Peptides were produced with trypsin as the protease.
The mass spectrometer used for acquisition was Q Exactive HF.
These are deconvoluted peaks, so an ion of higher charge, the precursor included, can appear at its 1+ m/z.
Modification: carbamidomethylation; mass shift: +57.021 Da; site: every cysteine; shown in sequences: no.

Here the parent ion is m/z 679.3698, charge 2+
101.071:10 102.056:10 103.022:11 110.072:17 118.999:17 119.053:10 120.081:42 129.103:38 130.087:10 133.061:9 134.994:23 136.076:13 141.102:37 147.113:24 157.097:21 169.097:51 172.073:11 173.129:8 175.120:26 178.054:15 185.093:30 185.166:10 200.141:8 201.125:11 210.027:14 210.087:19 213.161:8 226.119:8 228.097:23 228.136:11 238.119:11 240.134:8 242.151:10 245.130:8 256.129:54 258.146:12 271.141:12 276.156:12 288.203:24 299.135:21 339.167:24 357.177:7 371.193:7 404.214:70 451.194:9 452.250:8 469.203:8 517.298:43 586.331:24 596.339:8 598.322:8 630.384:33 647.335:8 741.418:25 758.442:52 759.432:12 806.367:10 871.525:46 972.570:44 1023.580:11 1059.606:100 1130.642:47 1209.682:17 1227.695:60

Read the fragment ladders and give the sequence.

The precursor has m/z 679.3698 and charge 2+, which gives a neutral mass of 1356.725 Da.

y series (read from the C-terminus; start 19.018, water plus a proton):
y1 147.113: +128.095 = K
y2 276.156: +129.043 = E
y 404.214: +128.058 = a gap that could be Q, or A + G
y 517.298: +113.084 = L/I
y 630.384: +113.086 = L/I
y 758.442: +128.058 = Q
y 871.525: +113.083 = L/I
y 972.570: +101.045 = T
y 1059.606: +87.036 = S
y 1130.642: +71.036 = A
y 1227.695: +97.053 = P
Delta (MH+ - last y): 130.04 = S with the terminal +43.01

We read the b series from the N-terminus, starting from a proton (1.007):
b 228.097: +227.090 = a stretch that the mass alone does not identify
b 299.135: +71.038 = A

These singly charged ions give only part of the sequence: [Carbamyl]-SPASTLQLL[gap 128.058]EK. Each L may be isoleucine.

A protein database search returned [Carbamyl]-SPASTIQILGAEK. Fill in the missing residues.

128.058: GA, 128.059 by calculation
The peptide's calculated mass is 1356.725 Da.

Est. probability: 0.85
Labelled peaks:
* 101.071 = Imm-Q
* 102.056 = Imm-E
* 129.103 = y_1-H2O
* 130.087 = y_1-NH3
* 141.102 = internal PA-CO
* 147.113 = y_1
* 169.097 = internal PA
* 210.087 = b_2-H2O
* 228.097 = b_2
* 238.119 = internal PAS-H2O
* 242.151 = internal IQ
* 256.129 = internal PAS
* 258.146 = y_2-H2O
* 271.141 = a_3
* 276.156 = y_2
* 299.135 = b_3
* 357.177 = internal PAST
* 371.193 = internal LGAE
* 404.214 = y_4
* 469.203 = b_5-H2O
* 517.298 = y_5
* 598.322 = internal PASTIQ
* 630.384 = y_6
* 741.418 = y_7-NH3
* 758.442 = y_7
* 871.525 = y_8
* 972.570 = y_9
* 1059.606 = y_10
* 1130.642 = y_11
* 1209.682 = y_12-H2O
* 1227.695 = y_12